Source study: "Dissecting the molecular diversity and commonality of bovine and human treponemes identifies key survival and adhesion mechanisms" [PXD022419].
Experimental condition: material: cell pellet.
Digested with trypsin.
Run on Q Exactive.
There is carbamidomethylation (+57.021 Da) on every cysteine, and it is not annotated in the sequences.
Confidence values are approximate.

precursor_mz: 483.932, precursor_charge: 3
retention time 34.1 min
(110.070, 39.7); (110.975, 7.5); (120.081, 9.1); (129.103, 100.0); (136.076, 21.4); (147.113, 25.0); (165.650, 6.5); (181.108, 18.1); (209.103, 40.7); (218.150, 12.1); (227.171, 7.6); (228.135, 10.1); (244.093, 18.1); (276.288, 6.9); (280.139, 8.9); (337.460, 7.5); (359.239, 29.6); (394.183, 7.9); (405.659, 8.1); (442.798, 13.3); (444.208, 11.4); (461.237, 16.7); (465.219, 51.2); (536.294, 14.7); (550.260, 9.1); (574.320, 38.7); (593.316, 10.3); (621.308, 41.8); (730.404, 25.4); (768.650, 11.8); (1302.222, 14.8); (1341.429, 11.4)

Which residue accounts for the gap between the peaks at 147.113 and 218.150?
With a residue mass of 71.037, alanine (A) matches the gap of 71.037.

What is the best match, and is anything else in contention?
HAAAGGVGVGVINEAK (0.99)

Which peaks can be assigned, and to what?
y1 147.113 | y2 218.150 | y4 461.237 | y5 574.320 | y7 730.404 | b2 209.103 | b3 280.139 | b6 465.219 | b8 621.308 | y1-H2O 129.103 | y4-NH3 444.208 | a2 181.108 | a8 593.316 | int. IN 228.135 | int. NE 244.093 | immonium H 110.070